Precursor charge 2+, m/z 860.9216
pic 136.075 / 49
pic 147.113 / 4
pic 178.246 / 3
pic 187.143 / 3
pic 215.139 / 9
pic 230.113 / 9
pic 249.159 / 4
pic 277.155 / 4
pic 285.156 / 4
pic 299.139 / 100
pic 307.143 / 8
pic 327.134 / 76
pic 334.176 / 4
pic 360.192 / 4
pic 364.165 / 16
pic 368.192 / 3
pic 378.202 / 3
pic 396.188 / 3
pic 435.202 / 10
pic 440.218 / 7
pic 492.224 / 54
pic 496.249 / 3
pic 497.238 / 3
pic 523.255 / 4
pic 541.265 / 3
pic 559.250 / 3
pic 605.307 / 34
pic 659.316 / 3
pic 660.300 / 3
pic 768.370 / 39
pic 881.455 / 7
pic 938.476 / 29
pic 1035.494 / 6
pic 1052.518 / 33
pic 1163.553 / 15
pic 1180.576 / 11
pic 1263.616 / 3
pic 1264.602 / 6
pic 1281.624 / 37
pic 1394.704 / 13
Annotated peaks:
147.11 → y1
307.14 → y2
364.17 → y3
435.20 → y4
492.22 → y5
605.31 → y6
768.37 → y7
881.46 → y8
938.48 → y9
1052.52 → y10
1180.58 → y11
1281.62 → y12
1394.70 → y13
327.13 → b2
440.22 → b3
541.27 → b4
1035.49 → y10-NH3
1163.55 → y11-NH3
1263.62 → y12-H2O
1264.60 → y12-NH3
523.26 → b4-H2O
299.14 → a2
187.14 → internal IT-CO
215.14 → internal IT
230.11 → internal TQ
249.16 → internal YI-CO
277.16 → internal YI
285.16 → internal NGL
334.18 → internal GLY
360.19 → internal YIT-H2O
378.20 → internal YIT
136.08 → immonium Y
Top candidate: YYITQNGLYLGAGC(+57.02)K
Estimated confidence: secure
Chemical formula: C78H117N19O23S
Share of listed intensity explained: 96%
Backbone bonds with an ion: 13 of 14
Measured neutral mass: 1719.829 Da

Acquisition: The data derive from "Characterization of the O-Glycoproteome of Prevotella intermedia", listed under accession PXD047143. Sample: Prevotella intermedia ATCC 25611 = DSM 20706. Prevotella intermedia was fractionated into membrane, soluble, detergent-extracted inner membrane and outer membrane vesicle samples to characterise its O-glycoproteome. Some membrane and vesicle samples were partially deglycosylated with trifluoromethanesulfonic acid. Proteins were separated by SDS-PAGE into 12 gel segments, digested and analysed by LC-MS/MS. The sample: strain: ATCC 25611. Digestion protease: trypsin. Instrument used: Orbitrap Fusion Lumos.